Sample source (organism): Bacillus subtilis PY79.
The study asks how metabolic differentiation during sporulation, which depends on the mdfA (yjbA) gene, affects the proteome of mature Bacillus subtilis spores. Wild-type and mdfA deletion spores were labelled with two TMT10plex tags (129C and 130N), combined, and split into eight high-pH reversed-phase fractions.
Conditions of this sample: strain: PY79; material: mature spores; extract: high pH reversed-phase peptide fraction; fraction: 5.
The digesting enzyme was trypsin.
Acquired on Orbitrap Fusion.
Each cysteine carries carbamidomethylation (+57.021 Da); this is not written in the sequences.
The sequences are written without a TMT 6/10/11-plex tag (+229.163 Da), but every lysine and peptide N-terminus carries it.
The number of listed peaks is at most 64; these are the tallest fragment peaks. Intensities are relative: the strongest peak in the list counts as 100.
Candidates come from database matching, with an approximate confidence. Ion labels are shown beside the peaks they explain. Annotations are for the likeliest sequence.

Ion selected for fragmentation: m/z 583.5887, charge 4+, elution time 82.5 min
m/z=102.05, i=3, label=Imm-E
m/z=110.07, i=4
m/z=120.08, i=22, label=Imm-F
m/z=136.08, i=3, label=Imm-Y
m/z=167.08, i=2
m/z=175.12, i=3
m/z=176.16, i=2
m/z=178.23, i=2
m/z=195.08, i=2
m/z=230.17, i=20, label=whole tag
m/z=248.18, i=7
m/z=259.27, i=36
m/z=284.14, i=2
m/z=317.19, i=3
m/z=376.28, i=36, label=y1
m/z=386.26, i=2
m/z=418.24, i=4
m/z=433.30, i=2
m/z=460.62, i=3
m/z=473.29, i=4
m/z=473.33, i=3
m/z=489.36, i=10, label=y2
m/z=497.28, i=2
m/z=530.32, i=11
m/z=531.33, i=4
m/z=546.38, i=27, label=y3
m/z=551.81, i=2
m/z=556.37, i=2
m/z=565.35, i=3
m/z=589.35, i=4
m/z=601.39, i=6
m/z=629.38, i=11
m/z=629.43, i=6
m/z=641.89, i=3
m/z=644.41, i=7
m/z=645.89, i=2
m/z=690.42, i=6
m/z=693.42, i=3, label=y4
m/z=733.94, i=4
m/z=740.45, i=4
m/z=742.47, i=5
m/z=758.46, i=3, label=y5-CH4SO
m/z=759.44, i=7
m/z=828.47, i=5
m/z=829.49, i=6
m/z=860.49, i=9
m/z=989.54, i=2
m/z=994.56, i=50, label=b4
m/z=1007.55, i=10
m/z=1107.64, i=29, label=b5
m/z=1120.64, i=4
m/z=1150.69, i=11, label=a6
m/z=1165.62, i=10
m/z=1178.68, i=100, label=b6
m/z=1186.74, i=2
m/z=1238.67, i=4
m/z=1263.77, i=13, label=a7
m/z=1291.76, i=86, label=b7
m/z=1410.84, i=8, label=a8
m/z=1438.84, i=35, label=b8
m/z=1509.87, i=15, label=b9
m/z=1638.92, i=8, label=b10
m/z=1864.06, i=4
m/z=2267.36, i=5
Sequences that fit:
1) YKEDIALFAEM(ox)GLK (secure)
Formula: C99[13C]12H178N19[15N]3O29S
Mass error: +4.0 ppm
Organism: Bacillus subtilis
Neutral mass: 2330.326 Da
Residues the ladder does not order: Y1-D4